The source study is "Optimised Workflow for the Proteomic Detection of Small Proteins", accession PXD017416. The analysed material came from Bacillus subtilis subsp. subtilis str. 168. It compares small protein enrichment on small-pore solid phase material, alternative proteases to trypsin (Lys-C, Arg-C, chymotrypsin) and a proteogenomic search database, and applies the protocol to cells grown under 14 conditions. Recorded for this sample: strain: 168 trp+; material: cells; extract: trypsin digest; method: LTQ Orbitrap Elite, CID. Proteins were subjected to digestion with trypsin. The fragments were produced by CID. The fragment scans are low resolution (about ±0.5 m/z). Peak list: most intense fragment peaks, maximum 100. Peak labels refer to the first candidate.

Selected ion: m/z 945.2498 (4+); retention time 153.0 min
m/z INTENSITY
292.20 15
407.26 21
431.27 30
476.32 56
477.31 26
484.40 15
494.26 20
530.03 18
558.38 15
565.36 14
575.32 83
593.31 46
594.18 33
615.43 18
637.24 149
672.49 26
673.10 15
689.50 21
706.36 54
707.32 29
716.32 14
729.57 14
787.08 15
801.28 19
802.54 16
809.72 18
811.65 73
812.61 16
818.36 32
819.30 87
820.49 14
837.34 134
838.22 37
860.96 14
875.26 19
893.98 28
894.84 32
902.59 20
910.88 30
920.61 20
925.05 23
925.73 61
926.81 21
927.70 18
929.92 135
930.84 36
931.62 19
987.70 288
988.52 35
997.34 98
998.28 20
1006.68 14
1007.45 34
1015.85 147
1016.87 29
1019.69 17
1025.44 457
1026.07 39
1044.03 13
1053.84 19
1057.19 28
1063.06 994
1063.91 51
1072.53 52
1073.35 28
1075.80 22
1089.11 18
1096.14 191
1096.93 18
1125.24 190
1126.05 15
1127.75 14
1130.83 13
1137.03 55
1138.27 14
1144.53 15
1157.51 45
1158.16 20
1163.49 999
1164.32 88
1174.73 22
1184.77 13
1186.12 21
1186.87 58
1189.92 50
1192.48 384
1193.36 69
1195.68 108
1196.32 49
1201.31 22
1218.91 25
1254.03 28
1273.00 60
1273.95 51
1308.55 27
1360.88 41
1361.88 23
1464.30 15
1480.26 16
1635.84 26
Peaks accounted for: y(8) 811.65; y(9) +N 925.73; y(12) +PLH 1273.00; y(12)^2 637.24; y(13)^2 +A 672.49; y(16)^2 +SEL 837.34; y(17)^2 +I 893.98; y(19)^2 +ED 1015.85; y(20)^2 +I 1072.53; y(21)^2 +E 1137.03; b(3) +[Carbamidomethyl]-FSD 407.26; b(5) +SV 593.31; b(6) +L 706.36; b(14) 1635.84; b(17)^2 +IED 997.34; b(22)^2 1254.03; b(4)-H2O 476.32; b(5)-H2O 575.32; b(12)-H2O 1360.88; y(29)^3 or y(10) 1063.06; b(6) iso1 707.32; y(8) iso1 812.61; y(9) iso1 926.81; y(12) iso1 1273.95; b(12)-H2O iso1 1361.88
Top candidate: [Carbamidomethyl]-FSDSVLLTDETIKEIEDISELAPLHNPANIVGIK
Match confidence: medium, 70%
Runners-up: other, very low, 30%
Observed mass: 3776.970 Da